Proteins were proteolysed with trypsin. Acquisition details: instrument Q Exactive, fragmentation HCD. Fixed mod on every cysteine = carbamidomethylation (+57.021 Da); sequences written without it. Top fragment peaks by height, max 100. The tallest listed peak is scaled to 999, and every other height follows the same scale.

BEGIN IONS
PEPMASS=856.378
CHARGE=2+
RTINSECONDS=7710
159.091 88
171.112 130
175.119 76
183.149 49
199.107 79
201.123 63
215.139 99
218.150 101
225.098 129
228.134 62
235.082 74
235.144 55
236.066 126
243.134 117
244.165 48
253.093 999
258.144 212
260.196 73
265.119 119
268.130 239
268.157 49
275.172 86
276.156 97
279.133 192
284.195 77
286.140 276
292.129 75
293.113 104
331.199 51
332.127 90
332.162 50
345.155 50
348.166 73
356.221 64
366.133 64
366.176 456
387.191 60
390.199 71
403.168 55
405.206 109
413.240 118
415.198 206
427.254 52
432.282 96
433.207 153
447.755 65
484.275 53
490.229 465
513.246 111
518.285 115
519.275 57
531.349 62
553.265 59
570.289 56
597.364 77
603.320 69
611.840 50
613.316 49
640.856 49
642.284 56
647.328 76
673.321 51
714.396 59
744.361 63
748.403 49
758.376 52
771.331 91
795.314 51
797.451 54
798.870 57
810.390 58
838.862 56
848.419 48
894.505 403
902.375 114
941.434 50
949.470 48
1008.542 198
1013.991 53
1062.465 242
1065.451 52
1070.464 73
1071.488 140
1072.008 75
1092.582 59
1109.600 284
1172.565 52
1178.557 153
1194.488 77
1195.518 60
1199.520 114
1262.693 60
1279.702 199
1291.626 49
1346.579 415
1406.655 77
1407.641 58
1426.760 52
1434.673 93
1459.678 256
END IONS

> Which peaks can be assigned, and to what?
276.156 [y2] | 518.285 [y4] | 647.328 [y5] | 810.390 [y6] | 941.434 [y7] | 1070.464 [y8] | 1199.520 [y9] | 1346.579 [y10] | 1459.678 [y11] | 798.870 [y12^2] | 253.093 [b2] | 366.176 [b3] | 513.246 [b4] | 642.284 [b5] | 771.331 [b6] | 902.375 [b7] | 1065.451 [b8] | 1194.488 [b9] | 258.144 [y2-18] | 387.191 [y3-18] | 235.082 [b2-18] | 348.166 [b3-18] | 225.098 [a2]

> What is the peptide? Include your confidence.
{"DHLFEEMYELEEK": "99%"}

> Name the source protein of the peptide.
Heterodisulfide reductase subunit B (aq_392, O66713), residues 28 to 40.

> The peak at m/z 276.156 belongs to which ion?
At m/z 276.156 the ion is y2, which denotes the last 2 residues (EK), charge 1+.

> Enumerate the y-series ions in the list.
y2, y4, y5, y6, y7, y8, y9, y10, y11 and y12.

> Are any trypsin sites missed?
Zero.